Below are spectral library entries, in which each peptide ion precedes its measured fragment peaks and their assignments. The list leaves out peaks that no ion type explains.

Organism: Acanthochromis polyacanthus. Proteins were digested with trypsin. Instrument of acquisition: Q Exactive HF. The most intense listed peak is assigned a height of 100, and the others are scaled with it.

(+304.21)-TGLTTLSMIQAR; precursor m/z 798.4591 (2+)
101.071,13.4 [immonium Q]
158.092,15.2 [y1-NH3]
175.119,100.0 [y1]
246.154,12.9 [y2]
305.209,47.9 [tag ion]
374.217,17.2 [y3]
406.257,37.7 [b1]
445.266,12.8 [b2-H2O]
463.279,36.7 [b2]
548.370,51.9 [a3]
576.362,28.4 [b3]
618.343,15.9 [y5]
705.368,36.2 [y6]
789.447,15.9 [p-H2O++]
818.462,23.2 [y7]
919.499,26.6 [y8]
960.552,15.0 [b7-H2O]
1020.546,50.7 [y9]
1091.597,13.9 [b8-H2O]
1133.622,12.6 [y10]
1190.656,71.8 [y11]
Posterior probability: 0.99

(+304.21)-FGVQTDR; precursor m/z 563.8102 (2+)
101.071,6.8 [immonium Q]
112.087,8.8 [immonium R-NH3]
158.093,15.5 [y1-NH3]
175.119,100.0 [y1]
273.119,3.1 [y2-NH3]
285.156,2.3 [int GVQ]
374.166,2.8 [y3-NH3]
424.281,6.7 [a1]
452.277,13.9 [b1]
509.298,10.1 [b2]
519.253,3.1 [y4]
580.378,2.5 [a3]
608.369,6.5 [b3]
618.323,3.0 [y5]
675.342,20.3 [y6]
736.425,5.6 [b4]
952.494,7.2 [b6]
Posterior probability: 0.99

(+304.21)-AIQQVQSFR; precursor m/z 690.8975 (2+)
101.071,14.6 [immonium Q]
112.087,9.0 [immonium R-NH3]
158.092,20.8 [y1-NH3]
175.119,66.0 [y1]
305.162,5.4 [y2-NH3]
305.210,20.5 [tag ion]
322.187,6.7 [y2]
348.254,11.0 [a1]
356.194,3.8 [int QQV]
376.247,100.0 [b1]
409.218,10.5 [y3]
461.340,5.2 [a2]
489.332,28.9 [b2]
520.253,4.2 [y4-NH3]
537.274,6.3 [y4]
617.390,5.5 [b3]
636.338,5.2 [y5]
745.450,16.0 [b4]
764.404,12.7 [y6]
844.514,5.0 [b5]
875.437,4.5 [y7-NH3]
892.472,38.1 [y7]
1005.548,52.3 [y8]
Posterior probability: 0.99

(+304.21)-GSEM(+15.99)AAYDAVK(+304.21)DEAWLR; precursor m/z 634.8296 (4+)
102.055,13.0 [immonium E]
136.076,100.0 [immonium Y]
159.091,13.3 [immonium W]
175.119,55.2 [y1]
271.177,9.3 [y2-NH3]
288.202,14.8 [y2]
305.211,33.7 [tag ion]
350.134,15.3 [int AYD]
362.233,43.9 [b1]
431.257,15.7 [b2-H2O]
449.267,22.9 [b2]
474.281,10.3 [y3]
545.320,24.6 [y4]
550.308,4.9 [a3]
560.293,10.8 [b3-H2O]
578.307,79.1 [b3]
674.362,28.0 [y5]
696.397,10.1 [y9++]
725.344,39.9 [b4]
732.382,5.5 [b5-CH4SO]
789.387,31.1 [y6]
796.377,24.8 [b5]
835.446,10.8 [y11++]
867.414,17.4 [b6]
Posterior probability: 0.99

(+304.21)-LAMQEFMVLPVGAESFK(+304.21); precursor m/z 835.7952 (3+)
101.071,7.1 [immonium Q]
102.055,8.9 [immonium E]
104.053,76.9 [immonium M]
129.066,7.9 [int GA]
157.097,6.4 [int VG]
169.133,99.4 [int PV-CO]
183.150,6.3 [int LP-CO]
197.128,33.5 [int PV]
203.121,6.3 [int MV-CO]
211.144,8.5 [int LP]
231.116,8.2 [int MV]
254.149,38.5 [int PVG]
258.108,15.6 [int QE]
279.116,3.8 [int FM]
305.211,23.4 [tag ion]
325.187,20.4 [int PVGA]
389.148,4.1 [int MQE]
418.294,44.5 [b1]
451.316,56.9 [y1]
454.230,14.0 [int PVGAE]
489.331,38.9 [b2]
541.260,7.0 [int PVGAES]
598.383,29.4 [y2]
620.370,25.8 [b3]
685.414,47.5 [y3]
748.430,27.6 [b4]
796.448,3.2 [y4-H2O]
814.456,16.3 [y4]
877.474,88.1 [b5]
879.468,11.9 [y13++]
885.493,10.9 [y5]
942.518,53.4 [y6]
996.543,8.4 [a6]
1024.541,100.0 [b6]
1041.581,11.1 [y7]
1120.620,3.9 [y8-H2O]
1127.585,6.6 [a7]
1128.581,6.6 [a7 iso1]
1138.638,73.9 [y8]
1155.582,79.6 [b7]
1226.655,3.5 [a8]
1254.649,44.1 [b8]
1367.727,16.2 [b9]
Posterior probability: 0.99

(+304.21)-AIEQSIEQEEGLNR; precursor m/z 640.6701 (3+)
101.071,32.4 [immonium Q]
102.055,50.8 [immonium E]
173.128,23.8 [int SI-CO]
175.119,40.8 [y1]
201.124,4.7 [int SI]
215.139,7.1 [int IE-CO]
240.098,44.4 [int EQ-H2O]
243.133,7.6 [int IE]
258.108,26.2 [int EQ]
272.134,20.0 [y2-NH3]
289.162,23.8 [y2]
376.248,100.0 [b1]
402.242,5.9 [y3]
459.267,58.3 [y4]
461.340,5.3 [a2]
489.332,75.5 [b2]
570.297,7.0 [y5-H2O]
588.310,42.6 [y5]
618.375,46.1 [b3]
699.338,4.8 [y6-H2O]
717.350,39.8 [y6]
746.427,29.4 [b4]
815.456,52.6 [b5-H2O]
816.449,15.8 [b5-NH3]
828.382,16.9 [y7-NH3]
833.467,41.9 [b5]
845.414,36.5 [y7]
956.437,16.2 [y8-H2O]
974.451,60.1 [y8]
1087.531,6.5 [y9]
1174.569,7.1 [y10]
Posterior probability: 0.99